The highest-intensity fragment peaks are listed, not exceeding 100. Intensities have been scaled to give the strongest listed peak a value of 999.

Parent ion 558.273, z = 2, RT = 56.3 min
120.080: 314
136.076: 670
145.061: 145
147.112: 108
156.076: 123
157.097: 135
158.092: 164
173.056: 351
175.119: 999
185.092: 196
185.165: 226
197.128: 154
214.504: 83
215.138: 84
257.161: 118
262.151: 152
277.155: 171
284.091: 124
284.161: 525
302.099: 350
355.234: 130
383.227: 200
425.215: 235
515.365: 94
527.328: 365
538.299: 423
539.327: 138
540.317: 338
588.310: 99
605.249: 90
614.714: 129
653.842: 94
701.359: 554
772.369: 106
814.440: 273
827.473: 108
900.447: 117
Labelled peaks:
immonium Y: 136.076
a(2): 145.061
y(1)-NH3: 158.092
b(2): 173.056
y(1): 175.119
y(2): 262.151
internal LY: 277.155
b(3)-H2O: 284.091
b(3): 302.099
y(3): 425.215
y(4): 538.299
y(5): 701.359
y(6): 814.440
Possible sequences:
  DGELYLYSR, probability 99%
Calculated monoisotopic mass: 1114.5295 Da
Matched intensity: 53%
Taxon: Salpingoeca rosetta
Stretches of unproven order: D1-G2

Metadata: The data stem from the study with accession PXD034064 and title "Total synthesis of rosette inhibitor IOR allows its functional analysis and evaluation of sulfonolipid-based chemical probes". Protease for the digest: trypsin.